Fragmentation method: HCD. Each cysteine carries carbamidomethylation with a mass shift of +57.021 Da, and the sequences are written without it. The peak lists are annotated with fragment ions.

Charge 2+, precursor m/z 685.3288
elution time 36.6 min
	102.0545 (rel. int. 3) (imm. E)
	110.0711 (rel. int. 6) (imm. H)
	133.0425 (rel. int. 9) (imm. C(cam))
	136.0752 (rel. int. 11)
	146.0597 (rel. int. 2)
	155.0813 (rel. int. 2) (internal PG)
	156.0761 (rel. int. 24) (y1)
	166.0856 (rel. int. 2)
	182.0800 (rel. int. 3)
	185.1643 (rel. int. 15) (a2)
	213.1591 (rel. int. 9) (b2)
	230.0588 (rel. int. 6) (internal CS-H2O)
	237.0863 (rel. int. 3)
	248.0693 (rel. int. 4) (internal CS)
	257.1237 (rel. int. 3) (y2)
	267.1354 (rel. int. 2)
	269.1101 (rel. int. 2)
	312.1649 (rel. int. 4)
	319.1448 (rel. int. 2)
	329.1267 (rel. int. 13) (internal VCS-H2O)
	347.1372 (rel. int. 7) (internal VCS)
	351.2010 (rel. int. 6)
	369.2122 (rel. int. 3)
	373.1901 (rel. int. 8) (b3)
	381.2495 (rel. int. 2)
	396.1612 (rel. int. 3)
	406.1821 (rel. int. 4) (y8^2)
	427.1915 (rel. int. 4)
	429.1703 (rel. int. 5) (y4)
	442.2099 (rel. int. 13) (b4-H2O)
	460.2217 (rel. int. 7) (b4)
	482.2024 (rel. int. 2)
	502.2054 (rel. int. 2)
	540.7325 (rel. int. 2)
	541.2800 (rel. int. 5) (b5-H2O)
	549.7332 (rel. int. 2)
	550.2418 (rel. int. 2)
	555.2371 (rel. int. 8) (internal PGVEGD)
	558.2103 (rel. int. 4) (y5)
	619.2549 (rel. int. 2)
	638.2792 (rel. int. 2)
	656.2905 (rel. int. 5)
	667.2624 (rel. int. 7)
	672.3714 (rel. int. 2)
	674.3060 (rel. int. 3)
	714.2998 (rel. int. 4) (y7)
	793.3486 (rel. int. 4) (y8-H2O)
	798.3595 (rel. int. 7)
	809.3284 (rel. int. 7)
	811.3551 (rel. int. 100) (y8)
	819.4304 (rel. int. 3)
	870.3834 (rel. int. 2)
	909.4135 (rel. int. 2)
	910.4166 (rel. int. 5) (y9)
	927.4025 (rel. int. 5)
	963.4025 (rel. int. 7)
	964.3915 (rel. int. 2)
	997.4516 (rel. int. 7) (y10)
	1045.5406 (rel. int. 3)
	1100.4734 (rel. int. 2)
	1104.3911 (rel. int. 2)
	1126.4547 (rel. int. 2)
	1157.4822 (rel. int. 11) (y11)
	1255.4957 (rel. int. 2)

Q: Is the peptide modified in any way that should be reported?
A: Nope.

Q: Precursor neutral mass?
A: From (m/z − 1.00728) × 2 we get 1368.643 Da.

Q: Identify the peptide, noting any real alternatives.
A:
  LVCSVPGVEGDTH (strong)

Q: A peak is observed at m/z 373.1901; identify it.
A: At m/z 373.1901: b3, corresponding to the first 3 residues (LVC), charge 1+.

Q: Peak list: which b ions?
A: b2, b3 and b4.

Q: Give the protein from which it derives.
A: Semaphorin-3B (SEMA3B, Q13214), residues 291 to 303.